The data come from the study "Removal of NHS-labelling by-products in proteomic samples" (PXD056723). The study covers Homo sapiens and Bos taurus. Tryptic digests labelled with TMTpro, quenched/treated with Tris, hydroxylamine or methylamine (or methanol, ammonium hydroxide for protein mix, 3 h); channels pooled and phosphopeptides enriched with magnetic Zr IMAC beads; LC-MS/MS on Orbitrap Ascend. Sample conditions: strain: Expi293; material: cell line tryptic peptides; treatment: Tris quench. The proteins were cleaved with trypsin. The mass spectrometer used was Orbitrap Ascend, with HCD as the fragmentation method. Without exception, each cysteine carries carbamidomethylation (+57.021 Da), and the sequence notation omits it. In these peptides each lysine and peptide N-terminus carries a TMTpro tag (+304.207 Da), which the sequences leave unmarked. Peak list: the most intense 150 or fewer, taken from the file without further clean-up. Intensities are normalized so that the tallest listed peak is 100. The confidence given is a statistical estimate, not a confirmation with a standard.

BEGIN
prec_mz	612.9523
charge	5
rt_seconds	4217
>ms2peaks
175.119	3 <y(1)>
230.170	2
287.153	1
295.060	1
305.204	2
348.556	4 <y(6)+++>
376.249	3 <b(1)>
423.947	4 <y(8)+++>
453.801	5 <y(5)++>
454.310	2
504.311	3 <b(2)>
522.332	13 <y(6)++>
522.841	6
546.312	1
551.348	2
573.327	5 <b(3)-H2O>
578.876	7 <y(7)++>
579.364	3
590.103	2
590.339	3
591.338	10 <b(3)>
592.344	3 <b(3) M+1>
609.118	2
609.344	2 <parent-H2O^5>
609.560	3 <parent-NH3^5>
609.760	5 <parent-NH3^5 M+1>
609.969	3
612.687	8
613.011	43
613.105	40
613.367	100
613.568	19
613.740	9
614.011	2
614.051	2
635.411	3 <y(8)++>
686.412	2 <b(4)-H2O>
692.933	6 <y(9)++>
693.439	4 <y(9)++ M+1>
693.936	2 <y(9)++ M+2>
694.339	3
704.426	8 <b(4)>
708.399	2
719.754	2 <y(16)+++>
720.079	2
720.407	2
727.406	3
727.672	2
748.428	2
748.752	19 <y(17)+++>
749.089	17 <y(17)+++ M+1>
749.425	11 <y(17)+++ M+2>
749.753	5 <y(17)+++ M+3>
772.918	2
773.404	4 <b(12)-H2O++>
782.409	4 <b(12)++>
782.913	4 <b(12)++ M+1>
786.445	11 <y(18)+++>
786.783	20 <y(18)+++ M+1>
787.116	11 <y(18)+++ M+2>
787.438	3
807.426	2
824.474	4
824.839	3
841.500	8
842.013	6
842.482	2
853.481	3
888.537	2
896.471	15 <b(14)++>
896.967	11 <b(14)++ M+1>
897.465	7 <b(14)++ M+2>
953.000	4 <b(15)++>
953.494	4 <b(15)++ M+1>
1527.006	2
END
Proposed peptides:
1. AQSLLSTDREASIDILHSIVKR, high
Chemical formula: C121[13C]14H232N34[15N]4O41
Theoretical neutral mass: 3059.7588 Da
Precursor error: -11.0 ppm
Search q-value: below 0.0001
Precursor neutral mass: 3059.725 Da
Order not shown by the fragments: T7-S12, S18-K21